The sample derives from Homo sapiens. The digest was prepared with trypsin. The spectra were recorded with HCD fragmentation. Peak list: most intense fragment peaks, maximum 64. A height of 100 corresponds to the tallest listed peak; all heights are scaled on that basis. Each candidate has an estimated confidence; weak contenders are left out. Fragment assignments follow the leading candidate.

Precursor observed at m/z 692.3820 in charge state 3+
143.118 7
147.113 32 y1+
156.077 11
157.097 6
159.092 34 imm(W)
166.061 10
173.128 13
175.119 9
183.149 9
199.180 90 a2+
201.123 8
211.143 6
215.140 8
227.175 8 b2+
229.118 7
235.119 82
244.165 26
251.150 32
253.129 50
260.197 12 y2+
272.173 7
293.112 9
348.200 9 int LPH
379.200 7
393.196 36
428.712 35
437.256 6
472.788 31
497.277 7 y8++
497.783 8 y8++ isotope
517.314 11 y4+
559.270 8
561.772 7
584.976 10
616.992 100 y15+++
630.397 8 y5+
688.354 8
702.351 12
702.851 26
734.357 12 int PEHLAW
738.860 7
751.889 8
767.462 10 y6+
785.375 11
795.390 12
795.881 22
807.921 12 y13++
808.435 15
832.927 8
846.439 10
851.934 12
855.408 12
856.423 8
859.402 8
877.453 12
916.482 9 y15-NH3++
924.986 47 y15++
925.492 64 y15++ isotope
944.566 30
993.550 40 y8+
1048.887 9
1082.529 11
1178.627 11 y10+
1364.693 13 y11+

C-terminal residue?
That is lysine (K).

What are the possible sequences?
1. LLPHLHWNAPEHLAWLK, 99%